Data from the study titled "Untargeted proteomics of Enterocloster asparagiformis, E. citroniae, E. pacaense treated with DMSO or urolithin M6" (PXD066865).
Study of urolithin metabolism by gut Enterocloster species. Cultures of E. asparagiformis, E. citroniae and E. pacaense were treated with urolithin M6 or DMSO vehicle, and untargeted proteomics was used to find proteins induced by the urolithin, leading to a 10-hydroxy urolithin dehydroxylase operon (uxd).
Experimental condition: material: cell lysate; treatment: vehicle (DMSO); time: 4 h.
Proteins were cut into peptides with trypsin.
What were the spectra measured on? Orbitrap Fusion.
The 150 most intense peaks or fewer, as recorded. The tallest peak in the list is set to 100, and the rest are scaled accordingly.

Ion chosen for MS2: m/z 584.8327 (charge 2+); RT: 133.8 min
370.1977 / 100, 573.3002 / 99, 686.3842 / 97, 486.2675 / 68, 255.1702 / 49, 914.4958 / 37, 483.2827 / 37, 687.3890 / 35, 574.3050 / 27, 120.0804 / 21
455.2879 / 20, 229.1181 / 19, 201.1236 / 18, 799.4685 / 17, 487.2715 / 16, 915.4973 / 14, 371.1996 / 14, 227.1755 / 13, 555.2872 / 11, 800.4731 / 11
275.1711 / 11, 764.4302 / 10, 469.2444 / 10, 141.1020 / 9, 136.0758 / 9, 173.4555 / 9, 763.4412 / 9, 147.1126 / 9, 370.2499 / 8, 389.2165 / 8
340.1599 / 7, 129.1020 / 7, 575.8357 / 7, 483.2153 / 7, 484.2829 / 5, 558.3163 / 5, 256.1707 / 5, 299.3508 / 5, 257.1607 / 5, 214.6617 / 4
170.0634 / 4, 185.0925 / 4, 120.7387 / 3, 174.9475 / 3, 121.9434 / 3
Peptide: [+27.9949]-LIDIISPNQK [0.90]
Molecular formula: C52H89N13O17
Theoretical neutral mass: 1167.6499 Da
Precursor mass error: +0.8 ppm
Matched intensity: 87%
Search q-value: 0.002
Observed mass: 1167.651 Da
Matched peaks:
mz,ion
129.1020,y1-H2O
147.1126,y1
185.0925,int SP
201.1236,int IS
227.1755,a2
229.1181,int ID
255.1702,b2
256.1707,b2 iso1
257.1607,y2-H2O
275.1711,y2
340.1599,int PNQ
370.1977,b3
371.1996,b3 iso1
389.2165,y3
455.2879,a4
469.2444,y4-NH3
483.2827,b4
484.2829,b4 iso1
486.2675,y4
487.2715,y4 iso1
555.2872,y5-H2O
573.3002,y5
574.3050,y5 iso1
686.3842,y6
687.3890,y6 iso1
799.4685,y7
800.4731,y7 iso1
914.4958,y8
915.4973,y8 iso1